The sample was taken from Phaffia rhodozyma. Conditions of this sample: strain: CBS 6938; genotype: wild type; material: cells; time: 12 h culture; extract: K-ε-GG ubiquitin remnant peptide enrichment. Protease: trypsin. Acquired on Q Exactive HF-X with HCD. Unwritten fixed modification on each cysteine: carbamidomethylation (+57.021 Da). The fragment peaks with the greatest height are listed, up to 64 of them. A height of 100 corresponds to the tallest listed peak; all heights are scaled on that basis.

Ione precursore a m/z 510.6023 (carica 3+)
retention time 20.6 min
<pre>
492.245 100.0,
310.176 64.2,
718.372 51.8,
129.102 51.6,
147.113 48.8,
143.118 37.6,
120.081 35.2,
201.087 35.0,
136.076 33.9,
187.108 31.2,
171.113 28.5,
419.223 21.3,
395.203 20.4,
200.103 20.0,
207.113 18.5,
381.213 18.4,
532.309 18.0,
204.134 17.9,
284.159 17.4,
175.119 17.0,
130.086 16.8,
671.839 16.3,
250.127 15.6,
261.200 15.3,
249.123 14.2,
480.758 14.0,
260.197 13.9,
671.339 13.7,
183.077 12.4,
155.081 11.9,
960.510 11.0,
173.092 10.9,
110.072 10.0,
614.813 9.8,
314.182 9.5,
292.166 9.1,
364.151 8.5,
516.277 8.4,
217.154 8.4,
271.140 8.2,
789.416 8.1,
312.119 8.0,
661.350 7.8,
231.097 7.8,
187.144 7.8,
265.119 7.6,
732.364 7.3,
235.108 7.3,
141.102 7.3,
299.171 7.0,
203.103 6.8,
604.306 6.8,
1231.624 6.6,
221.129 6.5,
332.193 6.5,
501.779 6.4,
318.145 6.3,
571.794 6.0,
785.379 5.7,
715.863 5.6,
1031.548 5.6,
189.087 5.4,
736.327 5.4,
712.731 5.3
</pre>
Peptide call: VAQAEAK[GG]GELSQGK, 99%
Modifications: a diglycine remnant of ubiquitin on K7 | Elemental formula: C63H108N20O24 | Calculated mass: 1528.7845 Da | Precursor mass error: +0.4 ppm | Share of listed intensity explained: 41% | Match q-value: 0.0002 | Observed mass: 1528.785 Da | Stretches of unproven order: A4-E5
Labelled peaks:
<pre>
492.245 100.0 <n/a>,
310.176 64.2 <n/a>,
718.372 51.8 <y7>,
129.102 51.6 <y1-18>,
147.113 48.8 <y1>,
143.118 37.6 <a2>,
120.081 35.2 <n/a>,
201.087 35.0 <n/a>,
136.076 33.9 <n/a>,
187.108 31.2 <y2-17>,
171.113 28.5 <b2>,
419.223 21.3 <y4>,
395.203 20.4 <n/a>,
200.103 20.0 <n/a>,
207.113 18.5 <n/a>,
381.213 18.4 <n/a>,
532.309 18.0 <y5>,
204.134 17.9 <y2>,
284.159 17.4 <n/a>,
175.119 17.0 <n/a>,
130.086 16.8 <y1-17>,
671.839 16.3 <y12-17^2+>,
250.127 15.6 <n/a>,
261.200 15.3 <n/a>,
249.123 14.2 <n/a>,
480.758 14.0 <y8^2+>,
260.197 13.9 <n/a>,
671.339 13.7 <y12-18^2+>,
183.077 12.4 <n/a>,
155.081 11.9 <n/a>,
960.510 11.0 <y8>,
173.092 10.9 <n/a>,
110.072 10.0 <n/a>,
614.813 9.8 <n/a>,
314.182 9.5 <y3-18>,
292.166 9.1 <n/a>,
364.151 8.5 <n/a>,
516.277 8.4 <y9^2+>,
217.154 8.4 <n/a>,
271.140 8.2 <AQA internal>,
789.416 8.1 <n/a>,
312.119 8.0 <n/a>,
661.350 7.8 <y6>,
231.097 7.8 <n/a>,
187.144 7.8 <n/a>,
265.119 7.6 <n/a>,
732.364 7.3 <n/a>,
235.108 7.3 <n/a>,
141.102 7.3 <n/a>,
299.171 7.0 <b3>,
203.103 6.8 <n/a>,
604.306 6.8 <n/a>,
1231.624 6.6 <y11>,
221.129 6.5 <n/a>,
332.193 6.5 <y3>,
501.779 6.4 <n/a>,
318.145 6.3 <n/a>,
571.794 6.0 <y10-18^2+>,
785.379 5.7 <n/a>,
715.863 5.6 <y13^2+>,
1031.548 5.6 <y9>,
189.087 5.4 <n/a>,
736.327 5.4 <n/a>,
712.731 5.3 <n/a>
</pre>